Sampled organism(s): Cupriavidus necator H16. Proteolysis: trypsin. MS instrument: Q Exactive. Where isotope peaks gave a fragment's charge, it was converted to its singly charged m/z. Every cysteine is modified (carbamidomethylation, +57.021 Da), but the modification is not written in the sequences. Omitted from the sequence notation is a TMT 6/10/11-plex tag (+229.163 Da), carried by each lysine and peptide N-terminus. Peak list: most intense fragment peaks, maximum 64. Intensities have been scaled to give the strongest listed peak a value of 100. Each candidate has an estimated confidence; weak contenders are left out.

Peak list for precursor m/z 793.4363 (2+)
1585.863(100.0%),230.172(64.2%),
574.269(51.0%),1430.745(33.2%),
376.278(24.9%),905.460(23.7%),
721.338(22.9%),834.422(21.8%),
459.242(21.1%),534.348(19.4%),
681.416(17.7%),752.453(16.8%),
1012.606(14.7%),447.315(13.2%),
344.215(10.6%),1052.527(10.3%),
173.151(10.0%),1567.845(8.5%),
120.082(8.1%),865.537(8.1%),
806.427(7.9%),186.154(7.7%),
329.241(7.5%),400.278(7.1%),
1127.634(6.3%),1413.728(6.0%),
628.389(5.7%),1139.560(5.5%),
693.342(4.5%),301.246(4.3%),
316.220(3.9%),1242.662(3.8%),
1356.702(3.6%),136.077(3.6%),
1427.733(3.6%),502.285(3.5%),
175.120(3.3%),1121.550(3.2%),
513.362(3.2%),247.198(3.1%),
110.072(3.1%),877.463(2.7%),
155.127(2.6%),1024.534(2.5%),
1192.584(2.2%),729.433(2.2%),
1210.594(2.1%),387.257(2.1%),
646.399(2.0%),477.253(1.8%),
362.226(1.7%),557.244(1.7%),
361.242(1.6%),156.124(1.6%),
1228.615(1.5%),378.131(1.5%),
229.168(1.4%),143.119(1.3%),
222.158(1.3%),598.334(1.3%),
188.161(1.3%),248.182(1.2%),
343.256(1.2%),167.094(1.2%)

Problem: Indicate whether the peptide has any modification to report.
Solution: No reportable modification.

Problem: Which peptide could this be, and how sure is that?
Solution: NDDFLAFSAK (prob. 99%)

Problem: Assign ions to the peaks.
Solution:
  1585.863 prec
  230.172 cleaved tag
  574.269 b3
  376.278 y1
  905.460 b6
  721.338 b4
  834.422 b5
  459.242 b2
  534.348 y3
  681.416 y4
  752.453 y5
  1012.606 y7
  447.315 y2
  344.215 b1
  1052.527 b7
  120.082 immonium F
  865.537 y6
  806.427 a5
  1127.634 y8
  1139.560 b8
  693.342 a4
  316.220 a1
  1242.662 y9
  1121.550 b8-H2O
  877.463 a6
  1024.534 a7
  1192.584 b9-H2O
  1210.594 b9
  557.244 b3-NH3
  378.131 int. DDF

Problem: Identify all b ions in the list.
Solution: b1, b2, b3, b4, b5, b6, b7, b8 and b9.

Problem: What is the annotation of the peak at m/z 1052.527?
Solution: The peak at m/z 1052.527 is the ion b7, which here means the first 7 residues (NDDFLAF), charge 1+.